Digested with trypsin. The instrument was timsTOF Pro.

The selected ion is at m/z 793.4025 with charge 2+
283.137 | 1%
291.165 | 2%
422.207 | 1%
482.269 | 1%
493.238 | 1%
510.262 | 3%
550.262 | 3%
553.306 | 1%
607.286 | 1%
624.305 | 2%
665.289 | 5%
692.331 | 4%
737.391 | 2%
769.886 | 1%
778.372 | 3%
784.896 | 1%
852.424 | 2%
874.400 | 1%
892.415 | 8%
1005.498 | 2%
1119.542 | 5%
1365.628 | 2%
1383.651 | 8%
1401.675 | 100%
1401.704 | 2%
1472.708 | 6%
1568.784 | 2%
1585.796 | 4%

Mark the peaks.
y3+ +SGK at 291.165; y4+ +M at 422.207; y5+ +Q at 550.262; y6+ +D at 665.289; y7+ +I at 778.372; y8+ +N at 892.415; y9+ +I at 1005.498; y10+ +N at 1119.542; y11++ +Q at 624.305; y13+ +PG at 1401.675; y14+ +A at 1472.708; y8-H2O+ at 874.400; y13-H2O+ at 1383.651; y13-H2O++ at 692.331; b13-NH3+ at 1365.628; precursor+ at 1585.796; PGQ internal at 283.137; PGQNI internal at 510.262

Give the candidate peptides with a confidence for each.
1. LAPGQNINIDQMSGK	confident

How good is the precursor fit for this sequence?
A theoretical m/z of 793.4038 puts the error at -1.6 ppm.

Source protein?
Complement system-related protein C8g (A0A5Q2UA91, Cyprinus carpio), residues 47 to 61; number of other genes with the same peptide: 1.

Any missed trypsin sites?
Missed cleavages: none.

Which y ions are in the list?
y3, y4, y5, y6, y7, y8, y9, y10, y11, y13 and y14.